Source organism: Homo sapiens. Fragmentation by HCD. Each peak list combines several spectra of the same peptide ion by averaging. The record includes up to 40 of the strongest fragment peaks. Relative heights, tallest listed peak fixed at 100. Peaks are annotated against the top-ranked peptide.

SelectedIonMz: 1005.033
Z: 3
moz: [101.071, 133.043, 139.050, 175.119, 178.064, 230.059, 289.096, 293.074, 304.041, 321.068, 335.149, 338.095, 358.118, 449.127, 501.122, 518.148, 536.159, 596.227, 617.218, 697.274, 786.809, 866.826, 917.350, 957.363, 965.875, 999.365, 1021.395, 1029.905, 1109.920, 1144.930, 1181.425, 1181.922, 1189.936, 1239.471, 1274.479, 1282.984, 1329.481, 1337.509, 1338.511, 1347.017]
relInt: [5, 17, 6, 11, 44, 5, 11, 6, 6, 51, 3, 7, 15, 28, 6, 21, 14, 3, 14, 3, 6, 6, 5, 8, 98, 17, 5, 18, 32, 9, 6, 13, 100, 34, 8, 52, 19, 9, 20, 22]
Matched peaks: Q immonium (101.071) | a1 (133.043) | y1 (175.119) | int C(+57.02)Q (289.096) | a2 (293.074) | b2 (321.068) | y2 (335.149) | b3 (449.127) | b4-H2O (518.148) | b4 (536.159) | y4 (596.227) | b5-H2O (617.218) | y5 (697.274) | y12++ (786.809) | y13++ (866.826) | y14++ (917.350) | y15-NH3++ (957.363) | y15++ (965.875) | prec-NH3+++ (999.365) | y16-NH3++ (1021.395) | y16++ (1029.905) | y17++ (1109.920) | y18-NH3++ (1181.425) | y18-NH3++ isotope (1181.922) | y18++ (1189.936) | y19++ (1239.471) | y20-NH3++ (1274.479) | y20++ (1282.984) | y10 (1329.481) | y21-NH3++ (1338.511) | y21++ (1347.017)
Shortlist:
* C(+57.02)C(+57.02)QSVC(+57.02)C(+57.02)QPTC(+57.02)SRPSC(+57.02)C(+57.02)QTTC(+57.02)C(+57.02)R (prob. 0.99)
Modified residues: carbamidomethylation on C1, carbamidomethylation on C2, carbamidomethylation on C6, carbamidomethylation on C7, carbamidomethylation on C11, carbamidomethylation on C16, carbamidomethylation on C17, carbamidomethylation on C21 and carbamidomethylation on C22
Formula: C108H181N41O42S9
Intensity explained: 86%
Bond coverage: 15 of 22